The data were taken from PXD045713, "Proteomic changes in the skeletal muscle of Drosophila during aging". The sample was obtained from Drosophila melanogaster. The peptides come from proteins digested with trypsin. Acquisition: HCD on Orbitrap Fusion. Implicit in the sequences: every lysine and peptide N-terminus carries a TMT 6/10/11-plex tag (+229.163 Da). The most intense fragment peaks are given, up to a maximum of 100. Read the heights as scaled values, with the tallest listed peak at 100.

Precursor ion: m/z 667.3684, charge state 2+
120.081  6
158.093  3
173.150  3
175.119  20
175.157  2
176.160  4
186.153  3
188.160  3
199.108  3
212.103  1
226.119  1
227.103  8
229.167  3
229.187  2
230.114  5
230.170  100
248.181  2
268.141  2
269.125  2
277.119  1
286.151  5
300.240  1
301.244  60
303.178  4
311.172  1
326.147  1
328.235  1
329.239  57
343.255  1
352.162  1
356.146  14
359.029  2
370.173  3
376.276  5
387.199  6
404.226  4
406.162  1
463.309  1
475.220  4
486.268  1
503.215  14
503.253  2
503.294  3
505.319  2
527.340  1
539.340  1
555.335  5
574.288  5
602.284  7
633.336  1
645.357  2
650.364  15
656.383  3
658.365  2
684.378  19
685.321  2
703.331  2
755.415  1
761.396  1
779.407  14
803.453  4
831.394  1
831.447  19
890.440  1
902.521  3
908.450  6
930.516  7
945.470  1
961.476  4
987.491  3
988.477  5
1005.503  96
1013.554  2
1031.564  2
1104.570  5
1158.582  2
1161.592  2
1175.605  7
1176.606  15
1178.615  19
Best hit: VPEEFVTQR
Probability: 99%
Molecular formula: C57[13C]4H97N14[15N]O18 | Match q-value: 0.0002 | Observed mass: 1332.722 Da | Order not shown by the fragments: none
Peaks accounted for: immonium F 120.08 | y1-NH3 158.09 | y1 175.12 | internal PE-CO 199.11 | internal TQ-H2O 212.10 | internal PE 227.10 | internal TQ 230.11 | cleaved tag 230.17 | internal EF 277.12 | y2-NH3 286.15 | a1 301.24 | y2 303.18 | b1 329.24 | internal PEE 356.15 | y3-NH3 387.20 | y3 404.23 | internal EEF 406.16 | y4-NH3 486.27 | internal PEEF 503.22 | y8++ 503.25 | y4 503.29 | a3 527.34 | b3 555.34 | internal PEEFV 602.28 | y5-NH3 633.34 | y5 650.36 | a4 656.38 | prec-H2O++ 658.37 | b4 684.38 | internal PEEFVT 703.33 | y6-H2O 761.40 | y6 779.41 | a5 803.45 | b5 831.45 | y7-H2O 890.44 | a6 902.52 | y7 908.45 | b6 930.52 | y8-H2O 987.49 | y8-NH3 988.48 | y8 1005.50 | b7-H2O 1013.55 | b7 1031.56